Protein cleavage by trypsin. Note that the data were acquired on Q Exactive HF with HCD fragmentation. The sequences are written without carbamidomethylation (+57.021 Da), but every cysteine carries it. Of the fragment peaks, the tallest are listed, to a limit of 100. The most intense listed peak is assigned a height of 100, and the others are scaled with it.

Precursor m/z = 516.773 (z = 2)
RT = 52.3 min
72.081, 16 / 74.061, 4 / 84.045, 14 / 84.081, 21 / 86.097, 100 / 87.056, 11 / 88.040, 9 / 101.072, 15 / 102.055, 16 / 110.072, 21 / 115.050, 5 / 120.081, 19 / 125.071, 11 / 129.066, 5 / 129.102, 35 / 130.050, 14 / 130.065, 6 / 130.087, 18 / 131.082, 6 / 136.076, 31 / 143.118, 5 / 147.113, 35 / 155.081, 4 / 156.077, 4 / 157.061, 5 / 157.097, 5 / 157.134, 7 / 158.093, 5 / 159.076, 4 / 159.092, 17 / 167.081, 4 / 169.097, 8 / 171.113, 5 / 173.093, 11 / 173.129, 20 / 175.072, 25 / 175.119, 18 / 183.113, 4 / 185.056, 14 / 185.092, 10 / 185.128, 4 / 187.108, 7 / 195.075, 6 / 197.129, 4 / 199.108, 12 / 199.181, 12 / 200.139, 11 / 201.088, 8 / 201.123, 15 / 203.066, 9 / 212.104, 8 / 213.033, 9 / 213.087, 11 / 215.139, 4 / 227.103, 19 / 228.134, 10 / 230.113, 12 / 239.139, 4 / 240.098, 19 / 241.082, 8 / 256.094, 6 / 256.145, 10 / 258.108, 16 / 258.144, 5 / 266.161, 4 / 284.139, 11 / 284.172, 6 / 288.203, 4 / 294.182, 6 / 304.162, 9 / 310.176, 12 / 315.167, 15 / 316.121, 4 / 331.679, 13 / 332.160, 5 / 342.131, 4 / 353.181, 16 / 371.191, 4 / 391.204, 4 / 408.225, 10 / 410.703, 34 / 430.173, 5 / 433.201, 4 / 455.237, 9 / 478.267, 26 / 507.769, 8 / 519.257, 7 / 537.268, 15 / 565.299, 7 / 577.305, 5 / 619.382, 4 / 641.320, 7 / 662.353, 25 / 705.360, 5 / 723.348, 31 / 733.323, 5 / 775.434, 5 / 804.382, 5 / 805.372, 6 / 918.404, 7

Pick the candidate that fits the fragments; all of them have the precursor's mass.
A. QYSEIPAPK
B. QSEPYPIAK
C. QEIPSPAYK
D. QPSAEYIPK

The peptide is QEIPSPAYK (C). Matches among the b and y ions: 1 for A, 1 for B, 9 for C and 1 for D.

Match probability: 99%
Ions assigned: imm E-H2O at 84.045, imm K-NH3 at 84.081, imm L/I at 86.097, a1 at 101.072, imm E at 102.055, y1-H2O at 129.102, y1-NH3 at 130.087, imm Y at 136.076, y1 at 147.113, a2 at 230.113, b2-H2O at 240.098, b2-NH3 at 241.082, b2 at 258.108, y2 at 310.176, y6++ at 331.679, int(PAY) at 332.160, b3-H2O at 353.181, b3 at 371.191, y4 at 478.267, prec-H2O++ at 507.769, b5-H2O at 537.268, y5 at 565.299, y6 at 662.353, b7-H2O at 705.360, y7 at 775.434